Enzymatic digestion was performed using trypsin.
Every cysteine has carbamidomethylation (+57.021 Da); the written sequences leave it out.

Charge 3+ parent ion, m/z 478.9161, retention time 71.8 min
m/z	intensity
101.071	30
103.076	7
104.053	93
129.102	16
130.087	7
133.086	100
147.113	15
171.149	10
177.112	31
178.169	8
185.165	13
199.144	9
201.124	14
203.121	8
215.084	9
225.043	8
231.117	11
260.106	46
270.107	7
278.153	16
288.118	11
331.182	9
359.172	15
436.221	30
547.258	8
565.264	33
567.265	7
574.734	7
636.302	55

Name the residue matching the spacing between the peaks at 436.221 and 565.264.
That is a gap of 129.043, so it matches glutamate (E) (residue mass 129.043).

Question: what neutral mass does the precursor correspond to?
Taking the proton mass 1.00728 off the m/z and then multiplying by 3 gives 1433.726 Da.

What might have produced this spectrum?
GAMVVIDIAESAMK 0.99

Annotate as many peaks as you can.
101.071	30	a2
103.076	7	unassigned
104.053	93	imm. M
129.102	16	y1-H2O
130.087	7	y1-NH3
133.086	100	unassigned
147.113	15	y1
171.149	10	VV-CO internal
177.112	31	unassigned
178.169	8	unassigned
185.165	13	unassigned
199.144	9	VV internal
201.124	14	unassigned
203.121	8	MV-CO internal
215.084	9	unassigned
225.043	8	unassigned
231.117	11	MV internal
260.106	46	b3
270.107	7	AES-H2O internal
278.153	16	y2
288.118	11	AES internal
331.182	9	y3-H2O
359.172	15	b4
436.221	30	y4
547.258	8	y5-H2O
565.264	33	y5
567.265	7	unassigned
574.734	7	unassigned
636.302	55	y6

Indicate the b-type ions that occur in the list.
b3 and b4.